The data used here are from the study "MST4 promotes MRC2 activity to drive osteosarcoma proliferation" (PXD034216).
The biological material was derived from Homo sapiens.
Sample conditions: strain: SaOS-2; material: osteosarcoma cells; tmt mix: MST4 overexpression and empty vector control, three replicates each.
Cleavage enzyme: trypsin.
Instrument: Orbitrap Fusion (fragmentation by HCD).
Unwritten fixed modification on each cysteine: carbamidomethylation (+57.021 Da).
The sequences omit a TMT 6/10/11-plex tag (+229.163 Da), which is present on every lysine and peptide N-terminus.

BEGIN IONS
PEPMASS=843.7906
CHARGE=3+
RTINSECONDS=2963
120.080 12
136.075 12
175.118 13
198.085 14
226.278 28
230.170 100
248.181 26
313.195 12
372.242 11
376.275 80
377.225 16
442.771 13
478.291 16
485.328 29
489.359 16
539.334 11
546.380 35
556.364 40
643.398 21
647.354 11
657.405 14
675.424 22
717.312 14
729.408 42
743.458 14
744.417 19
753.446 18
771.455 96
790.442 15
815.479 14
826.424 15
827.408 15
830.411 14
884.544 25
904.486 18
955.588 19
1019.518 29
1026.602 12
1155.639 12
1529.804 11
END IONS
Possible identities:
1. AALASQIAAEQNLDNDEGLK (firm)
Mods: only the fixed ones
Monoisotopic mass: 2528.3488 Da
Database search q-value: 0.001
Species: Homo sapiens
Neutral mass: 2528.350 Da
Termini: one end was not made by the enzyme
What each peak is: y1 at 376.28; y2 at 489.36; y3 at 546.38; y4 at 675.42; y5 at 790.44; y6 at 904.49; y7 at 1019.52; b2 at 372.24; b3 at 485.33; b4 at 556.36; b5 at 643.40; b6 at 771.46; b7 at 884.54; b8 at 955.59; b9 at 1026.60; b10 at 1155.64; y4-H2O at 657.41; b6-H2O at 753.45; a6 at 743.46; tag ion at 230.17